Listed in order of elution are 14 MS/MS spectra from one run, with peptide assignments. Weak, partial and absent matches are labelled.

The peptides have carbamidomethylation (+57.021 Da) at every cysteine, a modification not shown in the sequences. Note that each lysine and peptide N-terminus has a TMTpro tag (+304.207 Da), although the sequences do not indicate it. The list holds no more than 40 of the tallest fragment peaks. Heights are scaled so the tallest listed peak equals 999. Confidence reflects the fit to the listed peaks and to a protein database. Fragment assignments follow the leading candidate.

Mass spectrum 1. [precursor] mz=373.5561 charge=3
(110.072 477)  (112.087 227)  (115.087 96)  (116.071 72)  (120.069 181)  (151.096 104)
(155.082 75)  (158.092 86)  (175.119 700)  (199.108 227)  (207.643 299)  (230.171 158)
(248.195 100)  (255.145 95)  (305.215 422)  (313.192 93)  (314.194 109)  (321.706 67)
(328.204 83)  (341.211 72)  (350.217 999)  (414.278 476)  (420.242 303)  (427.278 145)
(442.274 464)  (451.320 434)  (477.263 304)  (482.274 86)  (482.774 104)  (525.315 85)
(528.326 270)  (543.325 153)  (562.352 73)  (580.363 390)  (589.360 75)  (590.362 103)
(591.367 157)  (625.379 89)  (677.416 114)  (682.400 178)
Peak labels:
  350.217 y6++
  175.119 y1
  305.215 intact tag
  477.263 b2
  420.242 b1
  528.326 y4-NH3
  112.087 imm R-NH3
  682.400 y6-NH3
  427.278 y3-NH3
  314.194 y2-NH3
  313.192 y5-NH3++
  625.379 y5-NH3
  158.092 y1-NH3
  341.211 y6-H2O++
  321.706 y5++
Peptide: DGPTIRR (confidence 55%); something unlisted (confidence 45%)
Observed mass: 1117.646 Da

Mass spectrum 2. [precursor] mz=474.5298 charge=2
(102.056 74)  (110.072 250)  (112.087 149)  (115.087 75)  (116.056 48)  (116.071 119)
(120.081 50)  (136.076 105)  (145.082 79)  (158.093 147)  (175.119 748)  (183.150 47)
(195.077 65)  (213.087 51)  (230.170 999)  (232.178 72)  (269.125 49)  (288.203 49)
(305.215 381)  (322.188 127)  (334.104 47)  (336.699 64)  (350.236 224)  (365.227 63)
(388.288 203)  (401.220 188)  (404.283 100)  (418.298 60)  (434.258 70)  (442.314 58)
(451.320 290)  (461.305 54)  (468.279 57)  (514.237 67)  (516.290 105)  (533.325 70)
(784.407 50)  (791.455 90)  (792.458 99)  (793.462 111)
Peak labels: no ion series assigned
Peptide: unassigned
Observed mass: 947.045 Da

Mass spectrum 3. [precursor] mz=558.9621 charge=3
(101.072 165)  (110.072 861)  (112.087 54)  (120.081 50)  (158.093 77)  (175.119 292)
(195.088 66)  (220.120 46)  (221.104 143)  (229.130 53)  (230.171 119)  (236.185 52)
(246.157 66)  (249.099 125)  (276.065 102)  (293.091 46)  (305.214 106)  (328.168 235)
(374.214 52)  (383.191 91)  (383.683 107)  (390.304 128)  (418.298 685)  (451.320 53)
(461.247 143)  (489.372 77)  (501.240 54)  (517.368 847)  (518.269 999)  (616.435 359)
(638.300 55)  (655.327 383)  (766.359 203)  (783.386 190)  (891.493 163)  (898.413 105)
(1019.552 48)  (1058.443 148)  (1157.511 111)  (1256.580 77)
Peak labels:
  518.269 y5
  110.072 imm H
  517.368 b2
  418.298 b1
  655.327 y6
  616.435 b3
  175.119 y1
  328.168 y6++
  766.359 y7-NH3
  783.386 y7
  101.072 imm Q
  891.493 b5
  1058.443 y9
  461.247 y4
  390.304 a1
  1157.511 y10
  383.683 y7-NH3++
  305.214 intact tag
  898.413 y8
  276.065 int(CD)
  383.191 y7-H2O++
  1256.580 y11
  158.093 y1-NH3
  489.372 a2
  246.157 y2
  195.088 int(HG)
  638.300 y6-NH3
  112.087 imm R-NH3
  501.240 y5-NH3
  229.130 y2-NH3
  374.214 y3
  1019.552 b6
Peptide: LVVCDQHGSQAR with an M+1 precursor (confidence 90%)
Mods: only the fixed ones
Formula: C63[13C]7H117N21[15N]2O22S
Calculated monoisotopic mass: 1672.8640 Da
Observed mass: 1673.864 Da (M+1 peak)
Order not fixed by the main ion series: none

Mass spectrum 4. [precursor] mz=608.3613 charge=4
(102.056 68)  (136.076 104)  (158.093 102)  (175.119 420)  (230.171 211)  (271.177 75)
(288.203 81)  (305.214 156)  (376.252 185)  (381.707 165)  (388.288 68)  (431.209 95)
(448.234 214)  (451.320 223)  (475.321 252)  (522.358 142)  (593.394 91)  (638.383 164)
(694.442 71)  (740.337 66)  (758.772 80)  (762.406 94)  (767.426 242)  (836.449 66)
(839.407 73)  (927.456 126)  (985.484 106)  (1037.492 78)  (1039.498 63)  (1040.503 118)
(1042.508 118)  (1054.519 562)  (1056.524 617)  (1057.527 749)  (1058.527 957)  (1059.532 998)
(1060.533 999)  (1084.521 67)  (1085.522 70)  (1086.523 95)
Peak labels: no ion series assigned
Peptide: no reliable match
Observed mass: 2429.416 Da
Some peaks fit a peptide that may have been co-isolated: AVYECLR (2+, m/z 607.83): y1 175.119, y2 288.203, y3 448.234, b2 475.321, b3 638.383, y5 740.337, b4 767.426, y6 839.407, b5 927.456

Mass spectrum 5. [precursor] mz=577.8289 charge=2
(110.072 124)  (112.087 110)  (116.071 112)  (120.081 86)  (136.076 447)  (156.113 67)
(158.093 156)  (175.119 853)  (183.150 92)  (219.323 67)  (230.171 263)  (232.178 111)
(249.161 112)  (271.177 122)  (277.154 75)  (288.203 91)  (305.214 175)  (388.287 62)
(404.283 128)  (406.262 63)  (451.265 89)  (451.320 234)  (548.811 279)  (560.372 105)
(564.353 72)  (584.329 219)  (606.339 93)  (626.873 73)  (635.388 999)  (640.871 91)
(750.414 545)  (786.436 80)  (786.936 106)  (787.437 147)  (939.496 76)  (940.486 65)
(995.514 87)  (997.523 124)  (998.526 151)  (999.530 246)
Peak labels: no ion series assigned
Peptide: no reliable match
Observed mass: 1153.643 Da

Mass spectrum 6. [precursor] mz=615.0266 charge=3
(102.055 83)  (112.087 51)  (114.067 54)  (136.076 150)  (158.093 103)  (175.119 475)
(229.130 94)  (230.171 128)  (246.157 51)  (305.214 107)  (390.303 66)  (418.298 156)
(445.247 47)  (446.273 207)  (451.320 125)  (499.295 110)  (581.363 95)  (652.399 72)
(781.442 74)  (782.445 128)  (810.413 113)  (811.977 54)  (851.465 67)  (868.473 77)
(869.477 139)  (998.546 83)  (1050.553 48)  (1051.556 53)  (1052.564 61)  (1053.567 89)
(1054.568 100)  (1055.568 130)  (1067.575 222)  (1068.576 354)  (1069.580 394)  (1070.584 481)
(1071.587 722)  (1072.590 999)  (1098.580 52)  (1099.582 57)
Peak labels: no ion series assigned
Peptide: unassigned
Observed mass: 1842.058 Da

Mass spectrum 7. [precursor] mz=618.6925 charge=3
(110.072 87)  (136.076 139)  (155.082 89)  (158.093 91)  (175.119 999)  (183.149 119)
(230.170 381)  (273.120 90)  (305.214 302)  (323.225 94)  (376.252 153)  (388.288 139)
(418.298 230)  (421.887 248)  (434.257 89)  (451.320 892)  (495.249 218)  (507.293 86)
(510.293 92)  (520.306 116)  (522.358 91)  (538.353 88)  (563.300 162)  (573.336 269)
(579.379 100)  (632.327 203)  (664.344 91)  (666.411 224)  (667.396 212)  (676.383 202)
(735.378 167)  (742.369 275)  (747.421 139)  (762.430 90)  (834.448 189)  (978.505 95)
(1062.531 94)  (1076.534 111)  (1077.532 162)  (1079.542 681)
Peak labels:
  451.320 y1
  305.214 intact tag
  666.411 y3
  676.383 b3
  834.448 b5
  563.300 b2
  747.421 b4
  579.379 y2
  978.505 b7
  434.257 b1
Peptide: EELASSGPLSQK (confidence 90%)
Mods: only the fixed ones
Formula: C68[13C]14H138N16[15N]4O27
Calculated monoisotopic mass: 1853.0391 Da
Observed mass: 1853.056 Da
Order not fixed by the main ion series: S6-G7, P8-L9

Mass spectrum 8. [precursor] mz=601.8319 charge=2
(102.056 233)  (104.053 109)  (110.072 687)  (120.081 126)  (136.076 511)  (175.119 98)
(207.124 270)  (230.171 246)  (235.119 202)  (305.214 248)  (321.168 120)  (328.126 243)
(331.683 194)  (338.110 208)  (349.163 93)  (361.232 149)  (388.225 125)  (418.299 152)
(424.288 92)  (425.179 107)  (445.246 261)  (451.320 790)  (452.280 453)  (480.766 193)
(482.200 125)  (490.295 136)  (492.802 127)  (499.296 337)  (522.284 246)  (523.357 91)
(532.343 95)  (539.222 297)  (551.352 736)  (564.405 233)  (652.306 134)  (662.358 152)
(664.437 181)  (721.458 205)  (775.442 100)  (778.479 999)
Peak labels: no ion series assigned
Peptide: unknown
Observed mass: 1201.649 Da

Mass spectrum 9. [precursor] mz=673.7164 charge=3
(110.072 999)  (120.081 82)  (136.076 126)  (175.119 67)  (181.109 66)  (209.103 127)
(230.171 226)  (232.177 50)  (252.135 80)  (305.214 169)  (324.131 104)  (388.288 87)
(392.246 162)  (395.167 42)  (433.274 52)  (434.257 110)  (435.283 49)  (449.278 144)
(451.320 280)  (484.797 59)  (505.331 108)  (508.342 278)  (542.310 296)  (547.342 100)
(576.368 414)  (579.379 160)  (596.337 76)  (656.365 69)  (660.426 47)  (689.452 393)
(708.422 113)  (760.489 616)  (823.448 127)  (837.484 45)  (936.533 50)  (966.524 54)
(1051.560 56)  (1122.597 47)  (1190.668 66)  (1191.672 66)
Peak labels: no ion series assigned
Peptide: no peptide assigned
Observed mass: 2018.127 Da

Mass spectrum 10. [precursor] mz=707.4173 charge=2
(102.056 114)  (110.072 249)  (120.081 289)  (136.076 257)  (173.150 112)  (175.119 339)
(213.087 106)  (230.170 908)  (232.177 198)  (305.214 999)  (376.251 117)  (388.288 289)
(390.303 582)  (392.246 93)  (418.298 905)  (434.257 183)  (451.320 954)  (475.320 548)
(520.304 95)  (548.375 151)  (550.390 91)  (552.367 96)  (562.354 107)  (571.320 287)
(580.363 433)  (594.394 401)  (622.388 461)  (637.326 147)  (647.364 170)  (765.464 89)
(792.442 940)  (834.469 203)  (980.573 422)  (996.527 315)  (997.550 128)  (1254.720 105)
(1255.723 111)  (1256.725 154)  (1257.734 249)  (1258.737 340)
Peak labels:
  305.214 intact tag
  451.320 y1
  792.442 y4
  418.298 b1
  390.303 a1
  475.320 b2
  622.388 b3
  580.363 y2
  594.394 a3
  996.527 y6
  120.081 imm F
  834.469 b5
  102.056 imm E
  562.354 y2-H2O
  213.087 int(PD)
Peptide: IGFPDEK (confidence 75%); something unlisted (confidence 25%)
Observed mass: 1412.820 Da

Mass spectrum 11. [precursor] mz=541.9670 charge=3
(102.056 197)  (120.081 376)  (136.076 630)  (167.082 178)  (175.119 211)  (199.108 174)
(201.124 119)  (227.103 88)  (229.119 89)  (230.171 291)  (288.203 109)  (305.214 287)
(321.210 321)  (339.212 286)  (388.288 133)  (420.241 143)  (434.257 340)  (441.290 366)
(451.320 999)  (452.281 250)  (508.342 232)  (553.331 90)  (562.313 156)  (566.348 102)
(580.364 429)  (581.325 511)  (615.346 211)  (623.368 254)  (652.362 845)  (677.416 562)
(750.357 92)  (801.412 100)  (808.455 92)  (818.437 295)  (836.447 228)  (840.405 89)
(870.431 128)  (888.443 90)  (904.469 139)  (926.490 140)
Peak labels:
  451.320 y1
  136.076 imm Y
  120.081 imm F
  305.214 intact tag
  623.368 y3
  452.281 b1
  615.346 b2
  102.056 imm E
  870.431 b5-H2O
  566.348 y2
  801.412 b4
  888.443 b5
Peptide: FYEGSLGDK (confidence 98%)
Mods: only the fixed ones
Formula: C62[13C]14H116N12[15N]4O22
Calculated monoisotopic mass: 1622.8801 Da
Observed mass: 1622.879 Da
Order not fixed by the main ion series: E3-G4

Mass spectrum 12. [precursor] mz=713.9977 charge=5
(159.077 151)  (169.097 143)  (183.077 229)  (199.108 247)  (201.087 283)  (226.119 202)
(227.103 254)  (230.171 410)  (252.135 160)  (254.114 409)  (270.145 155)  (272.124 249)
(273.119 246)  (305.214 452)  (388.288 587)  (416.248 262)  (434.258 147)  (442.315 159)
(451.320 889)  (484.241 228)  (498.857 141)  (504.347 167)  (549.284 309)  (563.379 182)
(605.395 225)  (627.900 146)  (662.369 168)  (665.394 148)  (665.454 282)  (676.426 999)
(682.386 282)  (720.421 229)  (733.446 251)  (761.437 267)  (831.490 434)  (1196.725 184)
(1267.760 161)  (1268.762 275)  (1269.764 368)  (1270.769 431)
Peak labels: no ion series assigned
Peptide: unidentified
Observed mass: 3564.952 Da

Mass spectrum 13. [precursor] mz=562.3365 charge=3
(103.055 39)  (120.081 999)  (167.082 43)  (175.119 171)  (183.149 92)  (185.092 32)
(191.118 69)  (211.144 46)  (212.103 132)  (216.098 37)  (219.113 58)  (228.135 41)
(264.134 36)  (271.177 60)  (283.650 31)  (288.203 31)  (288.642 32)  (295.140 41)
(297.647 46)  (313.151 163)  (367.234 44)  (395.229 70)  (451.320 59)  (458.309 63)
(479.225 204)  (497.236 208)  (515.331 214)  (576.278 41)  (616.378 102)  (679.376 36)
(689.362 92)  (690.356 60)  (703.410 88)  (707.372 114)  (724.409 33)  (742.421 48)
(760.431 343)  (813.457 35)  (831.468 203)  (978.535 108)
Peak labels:
  451.320 y1
Peptide: LVDDTVSSIK (confidence 35%); KSTDSNRLR (confidence 20%); something unlisted (confidence 45%)
Observed mass: 1683.988 Da

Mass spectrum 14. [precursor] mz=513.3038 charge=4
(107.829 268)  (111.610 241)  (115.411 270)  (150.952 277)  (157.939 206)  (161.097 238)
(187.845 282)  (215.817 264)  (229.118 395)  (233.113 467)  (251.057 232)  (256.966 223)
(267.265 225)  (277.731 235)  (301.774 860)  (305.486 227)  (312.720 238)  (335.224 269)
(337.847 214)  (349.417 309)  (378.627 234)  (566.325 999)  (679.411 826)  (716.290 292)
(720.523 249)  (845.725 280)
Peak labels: no ion series assigned
Peptide: unidentified
Observed mass: 2049.186 Da

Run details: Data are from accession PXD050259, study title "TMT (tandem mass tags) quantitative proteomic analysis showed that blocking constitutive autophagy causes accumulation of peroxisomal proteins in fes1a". The sample was taken from Arabidopsis thaliana. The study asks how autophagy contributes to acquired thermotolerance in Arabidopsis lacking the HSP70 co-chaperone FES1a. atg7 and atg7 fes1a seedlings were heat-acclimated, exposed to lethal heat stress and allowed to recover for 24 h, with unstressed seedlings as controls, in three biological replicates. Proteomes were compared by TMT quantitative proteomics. Conditions of this sample: material: seedlings; medium: MS solid medium. Enzyme used for proteolysis: trypsin. Instrument: Q Exactive HF (fragmentation by HCD).